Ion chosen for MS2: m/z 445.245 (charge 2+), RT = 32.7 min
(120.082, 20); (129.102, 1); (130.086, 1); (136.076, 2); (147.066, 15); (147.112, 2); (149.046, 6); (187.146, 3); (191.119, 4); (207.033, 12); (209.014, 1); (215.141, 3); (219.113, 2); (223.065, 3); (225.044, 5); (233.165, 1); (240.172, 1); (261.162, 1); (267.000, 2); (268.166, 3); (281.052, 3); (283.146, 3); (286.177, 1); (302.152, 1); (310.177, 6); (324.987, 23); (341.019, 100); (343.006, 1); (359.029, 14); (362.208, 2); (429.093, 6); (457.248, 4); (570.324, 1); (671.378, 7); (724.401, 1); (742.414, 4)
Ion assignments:
- y1, 147.112
- y2, 310.177
- y3, 457.248
- y4, 570.324
- y5, 671.378
- y6, 742.414
- b2, 219.113
- y1-H2O, 129.102
- y1-NH3, 130.086
- y6-H2O, 724.401
- b3-H2O, 302.152
- a2, 191.119
- int. ATI-H2O, 268.166
- int. ATI, 286.177
- int. TIF, 362.208
- immonium F, 120.082
- immonium Y, 136.076
Peptide: FATIFYK
How sure: near certain
Molecular formula: C46H64N8O10
Bond coverage: 6 of 6
Species: Oryctolagus cuniculus
Measured neutral mass: 888.475 Da
Residues whose order the peaks leave open: none

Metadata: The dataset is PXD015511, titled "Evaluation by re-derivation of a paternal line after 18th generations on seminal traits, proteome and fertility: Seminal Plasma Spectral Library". Taxonomy: Oryctolagus cuniculus. The sample: strain: paternal line R; material: seminal plasma; extract: 1D SDS-PAGE gel slices, in-gel trypsin digest. The protease used was trypsin. The mass spectrometer was TripleTOF 5600.